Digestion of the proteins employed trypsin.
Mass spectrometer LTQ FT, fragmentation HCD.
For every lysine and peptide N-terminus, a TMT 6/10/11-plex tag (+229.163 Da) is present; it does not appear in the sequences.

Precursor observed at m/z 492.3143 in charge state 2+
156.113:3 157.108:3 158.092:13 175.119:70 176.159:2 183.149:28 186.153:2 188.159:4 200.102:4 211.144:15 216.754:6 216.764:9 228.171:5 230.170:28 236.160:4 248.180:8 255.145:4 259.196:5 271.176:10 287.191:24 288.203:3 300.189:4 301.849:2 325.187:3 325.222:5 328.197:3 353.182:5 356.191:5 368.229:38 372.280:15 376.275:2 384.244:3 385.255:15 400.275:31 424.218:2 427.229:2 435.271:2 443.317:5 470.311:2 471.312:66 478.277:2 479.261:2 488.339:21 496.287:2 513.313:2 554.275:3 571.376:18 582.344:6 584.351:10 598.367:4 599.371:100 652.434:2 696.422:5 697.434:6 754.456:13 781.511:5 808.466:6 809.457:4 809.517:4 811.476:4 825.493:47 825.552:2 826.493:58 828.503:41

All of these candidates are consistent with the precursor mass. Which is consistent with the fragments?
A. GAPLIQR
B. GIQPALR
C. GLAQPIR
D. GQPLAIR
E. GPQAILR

The answer is C.

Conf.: firm, 99%
Fragment ions: y1-H2O 157.108 | y1-NH3 158.092 | y1 175.119 | internal PI-CO 183.149 | internal AQ 200.102 | internal PI 211.144 | intact tag 230.170 | a1 259.196 | y2-NH3 271.176 | b1 287.191 | y2 288.203 | y3-NH3 368.229 | a2 372.280 | y3 385.255 | b2 400.275 | a3 443.317 | b3 471.312 | y4-NH3 496.287 | y4 513.313 | a4 571.376 | b4-NH3 582.344 | y5 584.351 | b4 599.371 | b5 696.422 | y6 697.434